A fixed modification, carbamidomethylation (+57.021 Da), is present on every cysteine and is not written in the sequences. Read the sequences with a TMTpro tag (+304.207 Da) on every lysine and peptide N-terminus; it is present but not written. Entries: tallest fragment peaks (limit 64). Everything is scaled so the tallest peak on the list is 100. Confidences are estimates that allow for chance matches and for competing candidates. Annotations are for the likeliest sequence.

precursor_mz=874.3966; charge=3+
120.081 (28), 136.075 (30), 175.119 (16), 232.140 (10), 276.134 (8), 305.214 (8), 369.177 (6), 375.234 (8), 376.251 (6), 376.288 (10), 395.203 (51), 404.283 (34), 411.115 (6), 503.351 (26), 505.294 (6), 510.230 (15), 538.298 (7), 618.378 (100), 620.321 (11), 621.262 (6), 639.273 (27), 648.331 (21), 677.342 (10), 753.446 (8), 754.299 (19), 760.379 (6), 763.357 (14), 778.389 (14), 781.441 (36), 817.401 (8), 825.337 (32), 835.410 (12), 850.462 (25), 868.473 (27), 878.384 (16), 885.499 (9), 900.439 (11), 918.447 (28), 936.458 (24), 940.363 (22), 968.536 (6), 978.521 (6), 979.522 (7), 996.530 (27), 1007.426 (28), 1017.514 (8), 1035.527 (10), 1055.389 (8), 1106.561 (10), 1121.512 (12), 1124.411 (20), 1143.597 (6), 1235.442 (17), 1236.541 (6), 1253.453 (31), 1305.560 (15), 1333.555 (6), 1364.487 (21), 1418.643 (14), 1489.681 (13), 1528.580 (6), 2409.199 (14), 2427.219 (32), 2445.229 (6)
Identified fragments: 918.447 -> b7-H2O; 1007.426 -> y9; 936.458 -> b7; 648.331 -> y6; 878.384 -> y8; 175.119 -> y1; 763.357 -> y7; 778.389 -> b5; 835.410 -> b6; 620.321 -> b3; 677.342 -> b4; 1106.561 -> b9; 1035.527 -> b8; 1017.514 -> b8-H2O; 817.401 -> b6-H2O; 305.214 -> cleaved tag; 375.234 -> y3; 376.251 -> b1; 505.294 -> b2; 760.379 -> b5-H2O
Proposed peptide: AEDGTGTVAIS[Phospho]DIEDDSGELSR - 0.99
Chemical formula: C97[13C]7H171N26[15N]2O48P
Calculated monoisotopic mass: 2620.1714 Da
Precursor error: -1.3 ppm
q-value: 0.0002
Protein match: Afadin- and alpha-actinin-binding protein (Ssx2ip, Q8VC66)

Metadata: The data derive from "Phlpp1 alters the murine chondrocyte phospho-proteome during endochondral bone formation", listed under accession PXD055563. In terms of species, the sample is from Mus musculus. Sample conditions: material: chondrocytes; extract: phosphopeptide enriched (Fe-NTA); fraction: 10. Digestion: trypsin. Instrument of acquisition: Orbitrap Fusion Lumos.